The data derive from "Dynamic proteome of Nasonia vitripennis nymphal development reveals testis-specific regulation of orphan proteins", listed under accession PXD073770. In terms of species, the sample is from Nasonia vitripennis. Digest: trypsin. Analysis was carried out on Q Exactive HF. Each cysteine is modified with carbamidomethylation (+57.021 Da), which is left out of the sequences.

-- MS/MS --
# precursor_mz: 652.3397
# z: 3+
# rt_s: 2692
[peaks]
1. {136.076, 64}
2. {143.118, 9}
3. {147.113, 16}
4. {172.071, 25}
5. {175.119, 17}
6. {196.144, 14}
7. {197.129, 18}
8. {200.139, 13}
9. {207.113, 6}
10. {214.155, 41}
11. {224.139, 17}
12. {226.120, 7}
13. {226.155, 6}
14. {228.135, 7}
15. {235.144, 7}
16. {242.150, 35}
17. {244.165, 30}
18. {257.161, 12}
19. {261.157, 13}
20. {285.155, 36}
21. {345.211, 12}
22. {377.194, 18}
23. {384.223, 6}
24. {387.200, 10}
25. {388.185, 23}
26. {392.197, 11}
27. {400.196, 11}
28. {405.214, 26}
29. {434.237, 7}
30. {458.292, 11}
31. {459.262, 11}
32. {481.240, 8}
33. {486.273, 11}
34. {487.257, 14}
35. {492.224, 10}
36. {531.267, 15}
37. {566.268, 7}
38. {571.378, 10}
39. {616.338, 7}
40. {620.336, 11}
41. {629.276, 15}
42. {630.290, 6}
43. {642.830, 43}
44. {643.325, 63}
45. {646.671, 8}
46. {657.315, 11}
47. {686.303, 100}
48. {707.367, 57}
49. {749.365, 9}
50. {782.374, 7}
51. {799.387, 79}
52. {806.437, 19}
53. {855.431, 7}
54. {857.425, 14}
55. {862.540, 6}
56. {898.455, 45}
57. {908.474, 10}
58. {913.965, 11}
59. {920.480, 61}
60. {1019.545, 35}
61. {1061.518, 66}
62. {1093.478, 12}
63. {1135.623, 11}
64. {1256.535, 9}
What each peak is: 147.113 -> y1, 244.165 -> y2, 345.211 -> y3, 458.292 -> y4, 571.378 -> y5, 862.540 -> y7, 1135.623 -> y10, 857.425 -> y15 2+, 913.965 -> y16 2+, 657.315 -> b6, 1093.478 -> b10, 1256.535 -> b11, 749.365 -> b13 2+, 226.155 -> y2-H2O, 646.671 -> p-NH3 3+, 136.076 -> imm(Y)
Potential peptides:
* KLGDNEYSGEYKLITPK	very strong, 99%
Elemental formula: C88H139N21O29
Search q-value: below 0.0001
Species: Nasonia vitripennis
Residues the ladder does not order: G3-E6, S8-E10